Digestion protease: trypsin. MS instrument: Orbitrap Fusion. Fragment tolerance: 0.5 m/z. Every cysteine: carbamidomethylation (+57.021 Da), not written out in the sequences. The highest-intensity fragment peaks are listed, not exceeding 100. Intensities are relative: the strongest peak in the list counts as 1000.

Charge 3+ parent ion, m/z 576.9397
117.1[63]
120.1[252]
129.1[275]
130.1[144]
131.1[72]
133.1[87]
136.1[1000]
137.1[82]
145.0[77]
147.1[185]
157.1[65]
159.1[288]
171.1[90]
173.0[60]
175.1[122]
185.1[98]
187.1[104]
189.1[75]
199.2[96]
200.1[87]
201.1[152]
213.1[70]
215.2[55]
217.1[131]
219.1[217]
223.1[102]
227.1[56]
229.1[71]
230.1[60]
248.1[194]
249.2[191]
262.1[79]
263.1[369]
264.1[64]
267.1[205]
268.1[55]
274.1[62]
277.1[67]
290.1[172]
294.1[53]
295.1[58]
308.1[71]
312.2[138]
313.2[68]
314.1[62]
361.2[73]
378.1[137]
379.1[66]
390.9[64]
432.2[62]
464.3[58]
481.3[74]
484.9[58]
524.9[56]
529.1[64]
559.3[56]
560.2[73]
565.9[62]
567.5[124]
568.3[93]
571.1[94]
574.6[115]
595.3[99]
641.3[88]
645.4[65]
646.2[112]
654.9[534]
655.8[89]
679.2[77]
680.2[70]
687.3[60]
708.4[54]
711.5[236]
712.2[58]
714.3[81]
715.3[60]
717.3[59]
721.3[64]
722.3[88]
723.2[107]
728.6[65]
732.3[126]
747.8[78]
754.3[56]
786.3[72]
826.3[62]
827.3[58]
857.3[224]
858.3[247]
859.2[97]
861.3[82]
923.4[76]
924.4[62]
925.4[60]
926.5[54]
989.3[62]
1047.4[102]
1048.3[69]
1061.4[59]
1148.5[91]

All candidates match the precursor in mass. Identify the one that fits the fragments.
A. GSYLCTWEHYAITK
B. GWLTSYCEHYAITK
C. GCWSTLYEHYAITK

A

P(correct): 99%
Identified fragments:
136.1	immonium Y
654.9	y10++
159.1	immonium W
129.1	y1-H2O
711.5	y11++
248.1	y2
147.1	y1
290.1	b3-H2O
732.3	y6
574.6	y9++
1047.4	y8
595.3	y5
571.1	prec-H2O+++
1148.5	y9
861.3	y7
714.3	y6-H2O
145.0	b2
361.2	y3
308.1	b3
1048.3	y8 iso1
117.1	a2
432.2	y4